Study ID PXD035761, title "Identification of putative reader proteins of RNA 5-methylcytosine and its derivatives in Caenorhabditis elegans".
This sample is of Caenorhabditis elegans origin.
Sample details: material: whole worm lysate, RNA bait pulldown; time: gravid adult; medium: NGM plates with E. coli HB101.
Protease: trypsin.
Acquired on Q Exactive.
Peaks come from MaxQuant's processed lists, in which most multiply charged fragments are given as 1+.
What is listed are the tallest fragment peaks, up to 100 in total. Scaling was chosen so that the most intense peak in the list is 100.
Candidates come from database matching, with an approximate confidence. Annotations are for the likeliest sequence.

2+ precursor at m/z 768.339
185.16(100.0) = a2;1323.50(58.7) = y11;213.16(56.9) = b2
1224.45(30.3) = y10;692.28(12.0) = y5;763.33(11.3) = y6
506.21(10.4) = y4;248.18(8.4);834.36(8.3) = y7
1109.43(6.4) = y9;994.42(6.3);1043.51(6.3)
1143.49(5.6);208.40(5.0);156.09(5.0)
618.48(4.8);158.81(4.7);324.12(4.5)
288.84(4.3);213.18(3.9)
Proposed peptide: IVVDDC[+57.0215]AAWDEDK 99%
Formula: C65H98N16O25S
Intensity explained: 83%
Bond coverage: 7 of 12
From protein: MOSC domain-containing protein (CELE_F56A11.5, U4PC34)
Location: 241-253
Taxon: Caenorhabditis elegans
Precursor neutral mass: 1534.663 Da
Termini: one end was not made by the enzyme
Residues the ladder does not order: I1-V2, D5-C6, D10-K13